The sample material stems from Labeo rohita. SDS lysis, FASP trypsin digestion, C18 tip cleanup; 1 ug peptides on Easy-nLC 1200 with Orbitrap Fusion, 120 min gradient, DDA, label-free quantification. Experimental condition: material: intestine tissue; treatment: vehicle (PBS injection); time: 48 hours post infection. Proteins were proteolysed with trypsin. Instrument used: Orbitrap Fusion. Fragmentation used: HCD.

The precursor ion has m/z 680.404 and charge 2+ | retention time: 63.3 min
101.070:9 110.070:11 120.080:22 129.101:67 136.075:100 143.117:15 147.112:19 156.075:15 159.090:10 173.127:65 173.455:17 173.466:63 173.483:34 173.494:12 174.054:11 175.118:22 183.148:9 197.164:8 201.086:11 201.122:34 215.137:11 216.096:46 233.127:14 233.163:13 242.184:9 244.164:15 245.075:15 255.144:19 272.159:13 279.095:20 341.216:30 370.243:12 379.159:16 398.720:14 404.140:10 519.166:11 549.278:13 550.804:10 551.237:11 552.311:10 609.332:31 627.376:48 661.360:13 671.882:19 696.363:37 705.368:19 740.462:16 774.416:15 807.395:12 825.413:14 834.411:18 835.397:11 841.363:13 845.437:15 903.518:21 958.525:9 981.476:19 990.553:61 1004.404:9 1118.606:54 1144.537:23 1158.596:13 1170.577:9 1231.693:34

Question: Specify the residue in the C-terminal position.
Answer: Arginine [R].

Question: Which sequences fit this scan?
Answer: KLQSYLPEIIR [secure]

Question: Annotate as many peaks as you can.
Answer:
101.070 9 immonium Q
110.070 11 n/a
120.080 22 n/a
129.101 67 n/a
136.075 100 immonium Y
143.117 15 n/a
147.112 19 n/a
156.075 15 n/a
159.090 10 n/a
173.127 65 n/a
173.455 17 n/a
173.466 63 n/a
173.483 34 n/a
173.494 12 n/a
174.054 11 n/a
175.118 22 y1
183.148 9 n/a
197.164 8 n/a
201.086 11 n/a
201.122 34 n/a
215.137 11 n/a
216.096 46 n/a
233.127 14 n/a
233.163 13 n/a
242.184 9 b2
244.164 15 n/a
245.075 15 n/a
255.144 19 n/a
272.159 13 n/a
279.095 20 n/a
341.216 30 n/a
370.243 12 b3
379.159 16 QSY internal
398.720 14 n/a
404.140 10 n/a
519.166 11 n/a
549.278 13 n/a
550.804 10 y9-H2O^2
551.237 11 n/a
552.311 10 n/a
609.332 31 n/a
627.376 48 y5
661.360 13 n/a
671.882 19 p-NH3^2
696.363 37 n/a
705.368 19 n/a
740.462 16 y6
774.416 15 n/a
807.395 12 n/a
825.413 14 n/a
834.411 18 n/a
835.397 11 n/a
841.363 13 n/a
845.437 15 n/a
903.518 21 y7
958.525 9 n/a
981.476 19 n/a
990.553 61 y8
1004.404 9 n/a
1118.606 54 y9
1144.537 23 n/a
1158.596 13 n/a
1170.577 9 n/a
1231.693 34 y10
Further peaks fit a co-eluting peptide: SIAELANTLNNAK, charge 2, m/z 679.87; its peaks: y1 147.112, b2 201.122, b3 272.159, y8 845.437, y9 958.525, y11 1158.596